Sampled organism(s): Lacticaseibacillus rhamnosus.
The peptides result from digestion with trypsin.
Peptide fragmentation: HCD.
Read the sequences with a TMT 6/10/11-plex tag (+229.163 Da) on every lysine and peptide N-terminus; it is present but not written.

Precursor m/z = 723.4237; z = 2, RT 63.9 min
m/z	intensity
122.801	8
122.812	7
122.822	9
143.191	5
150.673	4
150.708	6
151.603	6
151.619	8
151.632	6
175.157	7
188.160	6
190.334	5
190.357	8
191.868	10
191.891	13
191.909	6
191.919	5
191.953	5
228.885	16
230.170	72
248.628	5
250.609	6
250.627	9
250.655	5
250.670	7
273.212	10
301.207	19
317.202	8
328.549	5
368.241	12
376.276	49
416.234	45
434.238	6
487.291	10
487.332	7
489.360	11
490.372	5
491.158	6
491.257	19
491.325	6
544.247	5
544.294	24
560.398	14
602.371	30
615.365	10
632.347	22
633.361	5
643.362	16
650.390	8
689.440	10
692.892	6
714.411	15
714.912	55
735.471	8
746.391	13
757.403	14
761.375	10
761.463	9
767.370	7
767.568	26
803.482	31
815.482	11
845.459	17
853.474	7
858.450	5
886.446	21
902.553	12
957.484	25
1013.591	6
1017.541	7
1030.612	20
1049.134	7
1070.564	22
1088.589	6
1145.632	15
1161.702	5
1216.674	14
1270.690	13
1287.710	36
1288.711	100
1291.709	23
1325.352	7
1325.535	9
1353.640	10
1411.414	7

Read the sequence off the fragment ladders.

With a charge of 2+, the precursor at m/z 723.4237 amounts to 1444.833 Da as a neutral molecule.

y ions read from the C-terminal end; the starting point is water plus a proton (19.018):
y1 376.276: +357.258 = K(+229.16)
y2 489.360: +113.084 = L/I
y3 560.398: +71.038 = A
y4 689.440: +129.042 = E
y5 803.482: +114.042 = N
y6 902.553: +99.071 = V
y7 1030.612: +128.059 = Q
y8 1145.632: +115.020 = D
From the last y ion to the intact peptide (MH+): 300.21 = A with the terminal +229.16

b series, reading in from the N-terminus, initial value a proton (1.007):
b1 301.207: +300.200 = A with the terminal +229.16
b2 416.234: +115.027 = D
b3 544.294: +128.060 = Q
b4 643.362: +99.068 = V
b5 757.403: +114.041 = N
b6 886.446: +129.043 = E
b7 957.484: +71.038 = A
b8 1070.564: +113.080 = L/I
Between the last b ion and the whole peptide (MH+ - H2O): 357.27 = K(+229.16)

ADQVNEAIK matches; calculated mass 1444.829 Da. These steps cannot tell L from I.

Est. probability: 99%
Marked peaks:
tag ion 230.17
a1 273.21
b1 301.21
y1 376.28
b2 416.23
y2 489.36
b3 544.29
y3 560.40
a4 615.37
b4 643.36
y4 689.44
precursor-H2O++ 714.41
precursor-NH3++ 714.91
b5 757.40
y5 803.48
a6 858.45
b6 886.45
y6 902.55
b7 957.48
y7-NH3 1013.59
y7 1030.61
b8 1070.56
y8 1145.63